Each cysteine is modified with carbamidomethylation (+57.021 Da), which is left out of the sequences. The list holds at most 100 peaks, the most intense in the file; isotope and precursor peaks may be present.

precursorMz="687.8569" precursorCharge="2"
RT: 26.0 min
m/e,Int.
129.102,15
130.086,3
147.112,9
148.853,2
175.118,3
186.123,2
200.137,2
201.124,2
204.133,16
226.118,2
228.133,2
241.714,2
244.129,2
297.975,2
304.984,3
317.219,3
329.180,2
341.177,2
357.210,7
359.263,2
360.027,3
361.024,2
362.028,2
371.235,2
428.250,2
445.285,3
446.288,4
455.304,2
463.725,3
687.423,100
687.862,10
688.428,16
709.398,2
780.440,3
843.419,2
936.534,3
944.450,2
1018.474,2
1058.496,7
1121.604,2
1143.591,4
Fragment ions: y1-H2O at 129.102, y1-NH3 at 130.086, y1 at 147.112, y2-H2O at 186.123, y2 at 204.133, y3 at 317.219, ITN internal at 329.180, b8-H2O++ at 463.725, prec++ at 687.862, b7 at 843.419, b8 at 944.450, b9 at 1058.496
Sequence: RHYGESITNIGK
Estimated confidence: 90%
Modified residues: none; Chemical formula: C59H95N19O19; Calculated mass: 1373.7052 Da; Backbone bonds with an ion: 5 of 11; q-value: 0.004; Source protein: Phospholipase DDHD1 (Ddhd1, Q80YA3); Protein positions: 380-391; Protein's organism: Mus musculus; Observed mass: 1373.699 Da; Residues whose order the peaks leave open: R1-I7

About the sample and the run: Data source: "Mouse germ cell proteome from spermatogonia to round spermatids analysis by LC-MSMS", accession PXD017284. The sample originates from Mus musculus. Conditions of this sample: material: male germ cells; fraction: fraction 3. Cleaved with trypsin. Instrument used: Q Exactive HF. Fragmentation used: HCD.